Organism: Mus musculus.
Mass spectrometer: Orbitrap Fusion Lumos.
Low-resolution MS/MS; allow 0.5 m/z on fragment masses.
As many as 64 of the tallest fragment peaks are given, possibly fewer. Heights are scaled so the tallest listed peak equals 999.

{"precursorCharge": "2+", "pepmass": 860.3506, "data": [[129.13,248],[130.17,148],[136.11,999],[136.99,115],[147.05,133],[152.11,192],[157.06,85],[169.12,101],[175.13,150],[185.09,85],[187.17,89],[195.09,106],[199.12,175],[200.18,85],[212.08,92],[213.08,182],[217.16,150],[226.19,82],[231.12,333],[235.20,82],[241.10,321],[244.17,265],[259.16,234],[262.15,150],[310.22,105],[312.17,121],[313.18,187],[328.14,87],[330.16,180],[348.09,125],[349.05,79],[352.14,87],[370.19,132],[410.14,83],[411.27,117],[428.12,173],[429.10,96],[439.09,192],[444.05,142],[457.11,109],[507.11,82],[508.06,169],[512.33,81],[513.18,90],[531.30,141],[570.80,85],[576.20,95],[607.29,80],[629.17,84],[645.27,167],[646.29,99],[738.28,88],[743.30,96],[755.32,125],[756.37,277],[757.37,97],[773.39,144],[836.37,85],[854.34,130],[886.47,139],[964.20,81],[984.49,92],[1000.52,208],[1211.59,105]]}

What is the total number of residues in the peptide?
Its length is 14 residues.

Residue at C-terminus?
The residue is lysine (K).

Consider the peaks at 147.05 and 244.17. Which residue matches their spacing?
It works out to 97.12, which fits proline (P) (residue mass 97.05).

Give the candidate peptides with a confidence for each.
EEESFNIQNSMS[Phospho]PK
How sure: 99%
Competing matches: none

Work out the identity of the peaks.
y1-H2O+ = 129.13, y1+ = 147.05, y2-H2O+ = 226.19, a2+ = 231.12, b2-H2O+ = 241.10, y2+ = 244.17, b2+ = 259.16, y3-H3PO4+ = 313.18, b3-H2O+ = 370.19, y3+ = 411.27, b4-H2O+ = 457.11, y5-H3PO4+ = 531.30, y5+ = 629.17, y6-H3PO4+ = 645.27, y6+ = 743.30, y7-H3PO4+ = 773.39, y7-NH3+ = 854.34, y8-H3PO4+ = 886.47, y8+ = 984.49, y9-H3PO4+ = 1000.52